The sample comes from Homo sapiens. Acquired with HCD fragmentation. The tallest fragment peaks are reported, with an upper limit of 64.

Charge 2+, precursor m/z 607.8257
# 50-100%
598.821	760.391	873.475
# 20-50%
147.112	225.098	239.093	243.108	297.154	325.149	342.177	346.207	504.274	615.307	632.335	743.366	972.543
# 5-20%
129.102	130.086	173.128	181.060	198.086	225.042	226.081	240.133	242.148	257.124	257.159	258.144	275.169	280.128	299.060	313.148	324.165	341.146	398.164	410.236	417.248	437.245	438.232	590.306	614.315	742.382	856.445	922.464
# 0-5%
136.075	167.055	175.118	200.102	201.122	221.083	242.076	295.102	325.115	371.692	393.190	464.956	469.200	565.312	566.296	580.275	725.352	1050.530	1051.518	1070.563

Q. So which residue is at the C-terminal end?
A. Lysine, K.

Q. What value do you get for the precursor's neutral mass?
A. Applying (m/z − 1.00728) × 2 yields 1213.637 Da.

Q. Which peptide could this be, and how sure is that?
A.
#1 QNVLQQSAAQK (almost certain)

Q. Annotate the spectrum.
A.
129.102 → y1-H2O
130.086 → y1-NH3
147.112 → y1
200.102 → internal AQ
225.098 → b2-H2O
226.081 → b2-NH3
242.148 → internal LQ
243.108 → b2
257.124 → internal QQ
257.159 → y2-H2O
258.144 → y2-NH3
275.169 → y2
324.165 → b3-H2O
325.149 → b3-NH3
342.177 → b3
346.207 → y3
371.692 → y7-H2O 2+
417.248 → y4
437.245 → y8 2+
438.232 → b4-NH3
504.274 → y5
565.312 → b5-H2O
566.296 → b5-NH3
598.821 → parent-H2O 2+
615.307 → y6-NH3
632.335 → y6
742.382 → y7-H2O
743.366 → y7-NH3
760.391 → y7
856.445 → y8-NH3
873.475 → y8
922.464 → b9-H2O
972.543 → y9
1050.530 → b10-H2O
1051.518 → b10-NH3

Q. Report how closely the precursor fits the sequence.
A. The calculated m/z equals 607.8280; accordingly, the error equals -3.8 ppm.

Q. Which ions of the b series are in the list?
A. b2 and b3.

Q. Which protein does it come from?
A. Ubiquitin carboxyl-terminal hydrolase 25 (USP25, Q9UHP3), residues 5 to 15.